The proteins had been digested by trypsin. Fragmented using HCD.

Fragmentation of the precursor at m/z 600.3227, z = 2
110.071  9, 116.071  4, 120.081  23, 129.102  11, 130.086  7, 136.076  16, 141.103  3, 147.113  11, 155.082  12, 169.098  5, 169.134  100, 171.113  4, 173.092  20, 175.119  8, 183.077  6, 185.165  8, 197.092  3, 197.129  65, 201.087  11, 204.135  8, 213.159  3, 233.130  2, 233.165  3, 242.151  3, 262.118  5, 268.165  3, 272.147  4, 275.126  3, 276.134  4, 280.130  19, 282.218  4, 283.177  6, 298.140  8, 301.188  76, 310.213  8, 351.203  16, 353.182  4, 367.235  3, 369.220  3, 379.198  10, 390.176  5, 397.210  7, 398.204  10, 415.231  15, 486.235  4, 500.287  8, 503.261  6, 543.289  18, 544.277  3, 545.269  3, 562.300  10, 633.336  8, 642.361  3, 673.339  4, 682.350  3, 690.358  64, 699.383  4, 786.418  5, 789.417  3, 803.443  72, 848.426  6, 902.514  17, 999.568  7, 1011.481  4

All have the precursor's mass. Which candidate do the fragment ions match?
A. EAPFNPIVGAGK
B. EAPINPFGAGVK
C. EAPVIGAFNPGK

C fits best.

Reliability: near certain
Annotated peaks: 120.081 [immonium F], 129.102 [y1-H2O+], 130.086 [y1-NH3+], 141.103 [internal AP-CO], 147.113 [y1+], 155.082 [internal PG], 169.098 [internal AP], 169.134 [internal PV-CO], 171.113 [internal IG], 173.092 [a2+], 183.077 [b2-H2O+], 185.165 [internal VI-CO], 197.129 [internal PV], 201.087 [b2+], 204.135 [y2+], 213.159 [internal VI], 242.151 [internal IGA], 262.118 [internal FN], 268.165 [internal APV], 276.134 [internal GAF], 280.130 [b3-H2O+], 283.177 [y3-H2O+], 298.140 [b3+], 301.188 [y3+], 310.213 [internal PVI], 367.235 [internal PVIG], 379.198 [b4-H2O+], 390.176 [internal GAFN], 397.210 [b4+], 398.204 [y4-NH3+], 415.231 [y4+], 500.287 [y10++], 545.269 [y5-NH3+], 562.300 [y5+], 633.336 [y6+], 690.358 [y7+], 786.418 [y8-NH3+], 803.443 [y8+], 902.514 [y9+], 999.568 [y10+]